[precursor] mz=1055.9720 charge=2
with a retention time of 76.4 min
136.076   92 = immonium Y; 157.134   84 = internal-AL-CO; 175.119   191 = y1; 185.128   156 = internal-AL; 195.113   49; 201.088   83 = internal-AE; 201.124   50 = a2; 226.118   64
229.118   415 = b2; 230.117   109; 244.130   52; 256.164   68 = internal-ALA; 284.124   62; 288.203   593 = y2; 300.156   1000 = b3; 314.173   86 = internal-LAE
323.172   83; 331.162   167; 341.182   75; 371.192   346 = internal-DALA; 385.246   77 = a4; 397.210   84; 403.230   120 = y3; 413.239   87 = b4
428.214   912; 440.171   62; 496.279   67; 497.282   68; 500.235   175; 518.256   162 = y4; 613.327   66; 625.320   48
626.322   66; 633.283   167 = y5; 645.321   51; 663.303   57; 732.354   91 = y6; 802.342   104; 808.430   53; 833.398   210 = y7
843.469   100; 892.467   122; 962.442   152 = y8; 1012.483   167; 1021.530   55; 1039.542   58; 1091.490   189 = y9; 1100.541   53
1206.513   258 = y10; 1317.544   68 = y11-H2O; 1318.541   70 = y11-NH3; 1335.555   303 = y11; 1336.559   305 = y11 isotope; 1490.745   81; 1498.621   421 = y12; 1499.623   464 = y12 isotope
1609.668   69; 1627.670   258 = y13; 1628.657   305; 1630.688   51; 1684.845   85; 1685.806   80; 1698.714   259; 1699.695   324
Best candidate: IDALAEYEDEETVDDDIR
Estimated probability: 99%
Mods: none
Theoretical neutral mass: 2109.9226 Da
Mass error: +3.2 ppm
Cleavages seen: 16 of 17
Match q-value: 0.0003
Observed mass: 2109.929 Da
Residues the ladder does not order: I1-D2

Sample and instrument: Sample species: Sporothrix sp. Digested with trypsin. Instrument: Orbitrap Exploris 480 (fragmentation by HCD).